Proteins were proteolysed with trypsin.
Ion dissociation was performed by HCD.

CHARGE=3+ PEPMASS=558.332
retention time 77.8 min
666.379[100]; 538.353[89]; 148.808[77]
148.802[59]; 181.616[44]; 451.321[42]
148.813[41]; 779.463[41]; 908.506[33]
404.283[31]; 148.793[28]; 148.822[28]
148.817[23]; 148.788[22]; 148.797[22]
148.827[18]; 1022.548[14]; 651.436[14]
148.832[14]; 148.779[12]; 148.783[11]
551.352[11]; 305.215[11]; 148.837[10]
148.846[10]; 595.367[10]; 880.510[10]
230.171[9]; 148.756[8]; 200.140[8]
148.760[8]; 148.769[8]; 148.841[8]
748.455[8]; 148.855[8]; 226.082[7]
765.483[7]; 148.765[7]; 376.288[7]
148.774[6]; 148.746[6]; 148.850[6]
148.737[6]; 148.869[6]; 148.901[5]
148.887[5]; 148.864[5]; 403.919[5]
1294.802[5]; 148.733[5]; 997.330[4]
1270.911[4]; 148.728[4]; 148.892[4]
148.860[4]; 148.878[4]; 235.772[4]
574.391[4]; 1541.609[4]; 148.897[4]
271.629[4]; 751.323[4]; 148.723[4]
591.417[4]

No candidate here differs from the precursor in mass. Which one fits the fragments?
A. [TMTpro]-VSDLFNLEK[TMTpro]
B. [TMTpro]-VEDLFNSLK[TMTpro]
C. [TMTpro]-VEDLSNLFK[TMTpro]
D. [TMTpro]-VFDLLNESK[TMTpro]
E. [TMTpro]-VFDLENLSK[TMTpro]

Result: E, [TMTpro]-VFDLENLSK[TMTpro]. The number of matched b and y ions is 2 for A, 6 for B, 2 for C, 6 for D and 10 for E.

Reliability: almost certain, 99%
Fragment annotation:
666.379: b3
538.353: y2
451.321: y1
779.463: b4
908.506: b5
404.283: b1
1022.548: b6
651.436: y3
551.352: b2
305.215: whole tag
880.510: a5
748.455: y4-NH3
765.483: y4
376.288: a1